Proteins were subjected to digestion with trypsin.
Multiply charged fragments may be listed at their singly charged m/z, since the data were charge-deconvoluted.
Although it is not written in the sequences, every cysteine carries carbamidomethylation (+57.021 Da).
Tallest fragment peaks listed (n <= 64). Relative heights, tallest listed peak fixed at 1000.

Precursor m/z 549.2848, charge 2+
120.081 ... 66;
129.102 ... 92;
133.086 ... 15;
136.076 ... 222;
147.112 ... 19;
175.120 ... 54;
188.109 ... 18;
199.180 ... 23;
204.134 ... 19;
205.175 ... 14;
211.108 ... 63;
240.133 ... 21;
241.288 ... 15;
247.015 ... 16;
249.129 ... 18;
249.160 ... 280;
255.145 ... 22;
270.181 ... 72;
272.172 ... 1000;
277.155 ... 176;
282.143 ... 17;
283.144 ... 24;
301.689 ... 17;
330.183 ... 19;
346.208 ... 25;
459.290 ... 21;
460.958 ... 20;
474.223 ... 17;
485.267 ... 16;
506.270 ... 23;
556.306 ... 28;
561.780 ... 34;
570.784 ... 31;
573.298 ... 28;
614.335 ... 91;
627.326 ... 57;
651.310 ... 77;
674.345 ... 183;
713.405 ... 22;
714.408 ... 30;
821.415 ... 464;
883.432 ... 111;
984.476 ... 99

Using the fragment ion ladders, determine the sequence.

Neutral precursor mass: 1096.555 Da, from m/z 549.2848 at charge 2+.

The y ladder begins at 19.018 (water plus a proton) and is read from the C-terminus:
y1 175.120: +156.102 = R
y2 272.172: +97.052 = P
y 573.298: +301.126 = maybe D + W; order not shown
y 674.345: +101.047 = T
y 821.415: +147.070 = F
y 984.476: +163.061 = Y
Going from the last y ion to the whole peptide (MH+): 113.09 = L/I

What the steps support is LYFT[301.126]PR; they leave the rest open. Mass does not tell L from I, so L stands for either.

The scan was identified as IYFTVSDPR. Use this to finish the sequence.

301.126 Da is VSD, whose residues add up to 301.127.
The whole peptide comes to 1096.555 Da, against 1096.555 measured.

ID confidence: confident
Assignments:
120.08 → imm. F
136.08 → imm. Y
175.12 → y1
249.16 → a2
255.15 → y2-NH3
272.17 → y2
277.16 → b2
573.30 → y5
674.35 → y6
821.42 → y7
984.48 → y8